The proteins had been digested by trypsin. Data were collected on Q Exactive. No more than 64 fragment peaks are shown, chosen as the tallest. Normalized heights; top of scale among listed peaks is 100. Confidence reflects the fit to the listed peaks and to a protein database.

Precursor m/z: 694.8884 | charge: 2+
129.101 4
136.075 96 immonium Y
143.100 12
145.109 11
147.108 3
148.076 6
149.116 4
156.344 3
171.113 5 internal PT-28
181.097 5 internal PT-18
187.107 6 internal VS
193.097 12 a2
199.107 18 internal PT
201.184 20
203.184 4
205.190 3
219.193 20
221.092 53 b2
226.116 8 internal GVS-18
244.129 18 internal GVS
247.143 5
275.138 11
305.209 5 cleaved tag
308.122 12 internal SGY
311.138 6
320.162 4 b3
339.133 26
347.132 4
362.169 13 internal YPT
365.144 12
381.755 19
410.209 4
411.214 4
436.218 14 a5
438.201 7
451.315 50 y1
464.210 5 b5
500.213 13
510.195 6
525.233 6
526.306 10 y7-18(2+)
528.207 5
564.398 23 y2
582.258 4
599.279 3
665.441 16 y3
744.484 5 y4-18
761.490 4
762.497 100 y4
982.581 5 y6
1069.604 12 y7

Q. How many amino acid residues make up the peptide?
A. The peptide has 10 residues.

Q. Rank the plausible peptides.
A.
  YGVSGYPTLK(+304.21) | 99%

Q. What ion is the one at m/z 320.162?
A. At m/z 320.162 the ion is b3, which denotes the first 3 residues (YGV), charge 1+.